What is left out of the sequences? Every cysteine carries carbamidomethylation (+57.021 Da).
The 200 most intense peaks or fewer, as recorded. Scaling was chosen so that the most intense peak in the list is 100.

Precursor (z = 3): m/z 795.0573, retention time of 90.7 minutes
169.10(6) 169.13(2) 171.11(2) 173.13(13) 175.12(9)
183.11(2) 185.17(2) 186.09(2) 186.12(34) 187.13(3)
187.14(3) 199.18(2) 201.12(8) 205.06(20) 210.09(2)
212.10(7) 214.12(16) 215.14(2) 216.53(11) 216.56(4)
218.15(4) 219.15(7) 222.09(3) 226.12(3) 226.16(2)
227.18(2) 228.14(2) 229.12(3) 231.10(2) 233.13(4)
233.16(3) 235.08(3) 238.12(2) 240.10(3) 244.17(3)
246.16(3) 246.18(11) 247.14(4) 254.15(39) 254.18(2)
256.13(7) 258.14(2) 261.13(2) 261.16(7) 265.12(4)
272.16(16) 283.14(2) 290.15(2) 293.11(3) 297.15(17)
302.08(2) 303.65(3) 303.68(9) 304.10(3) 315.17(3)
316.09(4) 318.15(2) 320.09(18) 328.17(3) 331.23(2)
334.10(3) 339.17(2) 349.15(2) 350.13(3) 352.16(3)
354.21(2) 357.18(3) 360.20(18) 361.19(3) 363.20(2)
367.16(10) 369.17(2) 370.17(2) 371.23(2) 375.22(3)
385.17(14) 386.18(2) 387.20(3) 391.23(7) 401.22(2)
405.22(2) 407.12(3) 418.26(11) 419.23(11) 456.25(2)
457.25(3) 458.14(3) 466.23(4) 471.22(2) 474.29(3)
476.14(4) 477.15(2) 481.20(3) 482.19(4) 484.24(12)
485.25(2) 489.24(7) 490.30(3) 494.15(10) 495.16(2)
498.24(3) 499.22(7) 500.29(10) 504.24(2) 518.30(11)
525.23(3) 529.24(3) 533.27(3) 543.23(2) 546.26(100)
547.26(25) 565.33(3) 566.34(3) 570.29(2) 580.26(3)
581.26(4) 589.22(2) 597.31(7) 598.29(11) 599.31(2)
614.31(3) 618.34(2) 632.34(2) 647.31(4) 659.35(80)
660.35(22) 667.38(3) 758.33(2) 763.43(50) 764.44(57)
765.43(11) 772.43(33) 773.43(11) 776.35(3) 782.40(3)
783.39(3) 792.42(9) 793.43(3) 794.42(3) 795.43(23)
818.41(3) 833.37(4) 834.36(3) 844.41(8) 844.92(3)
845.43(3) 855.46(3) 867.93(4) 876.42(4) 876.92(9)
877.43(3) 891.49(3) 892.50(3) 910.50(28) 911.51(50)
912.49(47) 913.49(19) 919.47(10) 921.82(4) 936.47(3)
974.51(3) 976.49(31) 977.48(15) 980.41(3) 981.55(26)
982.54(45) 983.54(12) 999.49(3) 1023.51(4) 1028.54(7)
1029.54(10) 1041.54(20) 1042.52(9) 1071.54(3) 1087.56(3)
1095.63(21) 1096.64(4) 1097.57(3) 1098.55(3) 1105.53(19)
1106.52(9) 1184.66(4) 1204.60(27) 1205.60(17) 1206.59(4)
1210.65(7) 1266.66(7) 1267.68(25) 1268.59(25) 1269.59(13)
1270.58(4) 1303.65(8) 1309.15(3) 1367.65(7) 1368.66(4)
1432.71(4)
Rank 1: GTIFVNPGTEVYEGM[Oxidation]IIGENAR
Posterior probability: 99%
Share of listed intensity explained: 44%
Backbone bonds with an ion: 16 of 21
Species: Streptococcus mutans
Order taken from the database: G1-I3, P7-E10
Peak identities:
y1 175.12
internal-PGT-H2O 238.12
a3 244.17
y2 246.16
b3-H2O 254.15
internal-PGT 256.13
b3 272.16
internal-EGM[Oxidation]-H2O 316.09
internal-GM[Oxidation]I 318.15
internal-EGM[Oxidation] 334.10
internal-YEG 350.13
y3 360.20
internal-FVN 361.19
internal-NPGT 370.17
internal-PGTE 385.17
internal-PGTE M+1 386.18
a4 391.23
b4 419.23
internal-PGTEV 484.24
internal-PGTEV M+1 485.25
y4 489.24
a5 490.30
b5-H2O 500.29
b5 518.30
y5-NH3 529.24
y5 546.26
y5 M+1 547.26
b6 632.34
y6 659.35
y6 M+1 660.35
y7 772.43
y7 M+1 773.43
y16-CH4SO^2+ 844.41
y16-CH4SO^2+ M+1 844.92
y16-CH4SO^2+ M+2 845.43
y16^2+ 876.42
y9-CH4SO 912.49
y9-CH4SO M+1 913.49
y8 919.47
y9 976.49
y9 M+1 977.48
y10-CH4SO 1041.54
b11-H2O 1097.57
b11-NH3 1098.55
y10 1105.53
y11-CH4SO 1204.60
y11-CH4SO M+1 1205.60
y11 1268.59
y11 M+1 1269.59
y12 1367.65
y12 M+1 1368.66
y13-CH4SO 1432.71
Likely interfering peptide: NVTVGPYAHLRPNSVLEEAVHVGNFVEVK (4+), giving b2 214.12, y2 246.18, b3 315.17, y3 375.22, y4 474.29, y7 792.42, y8 891.49, y9 1028.54

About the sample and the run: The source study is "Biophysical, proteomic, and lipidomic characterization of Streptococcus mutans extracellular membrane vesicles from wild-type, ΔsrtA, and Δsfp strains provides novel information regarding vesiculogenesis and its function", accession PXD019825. The specimen is from Streptococcus mutans serotype C. The sample: material: cytoplasmic membrane; medium: Terleckyj defined medium; genotype: wild type. The protease used was trypsin. Mass spectrometer used: Q Exactive HF.